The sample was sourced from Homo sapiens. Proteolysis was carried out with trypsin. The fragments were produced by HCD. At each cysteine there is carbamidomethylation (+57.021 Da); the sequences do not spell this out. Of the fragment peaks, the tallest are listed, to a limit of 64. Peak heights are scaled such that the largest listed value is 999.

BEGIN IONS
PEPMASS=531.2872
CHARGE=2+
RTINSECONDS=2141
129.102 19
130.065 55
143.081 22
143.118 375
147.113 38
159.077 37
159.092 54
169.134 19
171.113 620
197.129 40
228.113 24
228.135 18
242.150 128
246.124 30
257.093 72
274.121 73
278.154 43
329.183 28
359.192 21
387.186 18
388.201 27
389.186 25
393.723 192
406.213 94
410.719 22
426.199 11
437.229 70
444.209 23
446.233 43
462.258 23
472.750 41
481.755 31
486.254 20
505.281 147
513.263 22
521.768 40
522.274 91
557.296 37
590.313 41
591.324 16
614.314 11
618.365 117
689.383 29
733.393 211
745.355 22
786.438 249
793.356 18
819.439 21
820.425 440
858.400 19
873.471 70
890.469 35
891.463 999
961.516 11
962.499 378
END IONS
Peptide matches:
1. VAASN(deam)IVQMK (confidence 99%)
PTMs: deamidation on N5 | Share of listed intensity explained: 75% | Bond coverage: 9 of 9 | Neutral mass: 1060.560 Da
Ion assignments: 129.102 (y1-H2O), 143.081 (int(AA)), 143.118 (a2), 147.113 (y1), 159.077 (int(AS)), 171.113 (b2), 228.135 (int(VQ)), 242.150 (b3), 278.154 (y2), 329.183 (b4), 387.186 (int(ASN(deam)I)), 388.201 (y3-H2O), 389.186 (y3-NH3), 406.213 (y3), 410.719 (y7++), 426.199 (b5-H2O), 437.229 (y8-H2O++), 444.209 (b5), 446.233 (y8++), 472.750 (y9-H2O++), 481.755 (y9++), 505.281 (y4), 557.296 (b6), 618.365 (y5), 733.393 (y6), 820.425 (y7), 891.463 (y8), 962.499 (y9)